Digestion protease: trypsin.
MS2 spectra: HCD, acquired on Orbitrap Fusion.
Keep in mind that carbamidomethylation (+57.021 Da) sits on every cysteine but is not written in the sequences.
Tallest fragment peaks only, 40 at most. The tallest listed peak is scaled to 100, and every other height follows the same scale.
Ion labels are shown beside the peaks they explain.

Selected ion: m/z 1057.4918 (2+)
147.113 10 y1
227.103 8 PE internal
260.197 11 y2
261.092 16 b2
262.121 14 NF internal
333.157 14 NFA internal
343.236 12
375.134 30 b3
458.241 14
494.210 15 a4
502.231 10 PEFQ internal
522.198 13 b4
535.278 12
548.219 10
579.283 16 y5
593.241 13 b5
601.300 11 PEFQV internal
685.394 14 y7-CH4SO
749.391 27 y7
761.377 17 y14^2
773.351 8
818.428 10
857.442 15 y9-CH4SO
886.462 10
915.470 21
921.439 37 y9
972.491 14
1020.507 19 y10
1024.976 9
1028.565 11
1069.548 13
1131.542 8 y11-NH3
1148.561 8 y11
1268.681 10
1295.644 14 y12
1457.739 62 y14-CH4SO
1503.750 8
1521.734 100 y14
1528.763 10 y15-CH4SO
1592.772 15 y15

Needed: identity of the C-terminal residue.
The residue is lysine (K).

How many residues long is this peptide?
A total of 19 residues.

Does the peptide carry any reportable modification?
Yes, the peptide is modified: oxidation on M16.

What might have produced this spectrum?
MENFAPEFQVGDGIGM[+15.9949]DLK
Confidence: secure, 99%
Other contenders: -

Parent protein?
Serine/threonine-protein kinase RIO3 (RIOK3, O14730), residues 179 to 197.

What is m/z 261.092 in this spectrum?
Ion: b2. m/z: 261.092. Corresponds to the first 2 residues (ME), charge 1+.

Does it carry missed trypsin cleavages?
Count: 0.